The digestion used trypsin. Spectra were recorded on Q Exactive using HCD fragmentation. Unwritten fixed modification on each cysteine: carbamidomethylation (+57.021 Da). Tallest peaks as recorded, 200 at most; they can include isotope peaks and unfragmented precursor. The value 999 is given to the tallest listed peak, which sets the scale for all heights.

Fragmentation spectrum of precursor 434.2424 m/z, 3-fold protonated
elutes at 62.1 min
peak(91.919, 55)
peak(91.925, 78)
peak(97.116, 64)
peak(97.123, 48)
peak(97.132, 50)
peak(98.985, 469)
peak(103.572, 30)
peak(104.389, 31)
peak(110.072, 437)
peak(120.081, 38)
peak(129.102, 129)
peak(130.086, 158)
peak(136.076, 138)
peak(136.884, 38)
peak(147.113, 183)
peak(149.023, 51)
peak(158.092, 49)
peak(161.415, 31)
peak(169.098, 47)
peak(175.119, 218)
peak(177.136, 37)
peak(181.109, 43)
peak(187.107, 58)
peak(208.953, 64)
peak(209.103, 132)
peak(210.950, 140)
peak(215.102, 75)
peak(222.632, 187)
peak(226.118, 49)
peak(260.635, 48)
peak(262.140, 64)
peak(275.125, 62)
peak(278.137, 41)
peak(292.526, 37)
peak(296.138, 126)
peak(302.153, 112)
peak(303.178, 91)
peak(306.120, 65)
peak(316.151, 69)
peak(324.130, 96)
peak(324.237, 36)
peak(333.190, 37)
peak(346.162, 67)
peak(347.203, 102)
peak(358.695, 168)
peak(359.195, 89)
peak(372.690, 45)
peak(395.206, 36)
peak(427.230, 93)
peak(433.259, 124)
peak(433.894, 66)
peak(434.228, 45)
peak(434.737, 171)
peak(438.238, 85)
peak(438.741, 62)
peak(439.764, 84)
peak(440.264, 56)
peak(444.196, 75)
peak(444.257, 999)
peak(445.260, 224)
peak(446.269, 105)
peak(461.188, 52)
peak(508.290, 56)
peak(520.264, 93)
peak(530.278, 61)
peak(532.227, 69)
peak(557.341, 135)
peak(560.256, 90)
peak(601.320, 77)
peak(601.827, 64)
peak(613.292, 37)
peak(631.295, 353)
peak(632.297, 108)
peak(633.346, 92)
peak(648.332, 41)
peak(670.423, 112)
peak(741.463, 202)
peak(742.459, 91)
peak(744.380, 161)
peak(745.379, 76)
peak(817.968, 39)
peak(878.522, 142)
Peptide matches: {"VDAHHAIIPTAR": "firm, 99%"}
Mods: none
Formula: C57H93N19O16
Calculated monoisotopic mass: 1299.7048 Da
Intensity explained: 56%
Bond coverage: 10 of 11
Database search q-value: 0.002
Precursor neutral mass: 1299.705 Da
Fragment ions: imm H 110.07, y1-NH3 158.09, y1 175.12, int(AH-CO) 181.11, a2 187.11, int(AH) 209.10, b2 215.10, y4++ 222.63, int(HH) 275.13, b6++ 316.15, int(DAH) 324.13, int(AHH) 346.16, y3 347.20, b7++ 372.69, y4-NH3 427.23, y8++ 439.76, y8++ 13C 440.26, y4 444.26, y4 13C 445.26, y4 13C2 446.27, int(DAHH) 461.19, y9++ 508.29, y5 557.34, b5 560.26, y11++ 601.32, y11++ 13C 601.83, b6 631.30, b6 13C 632.30, y6 670.42, y7 741.46, y7 13C 742.46, b7 744.38, b7 13C 745.38, y8 878.52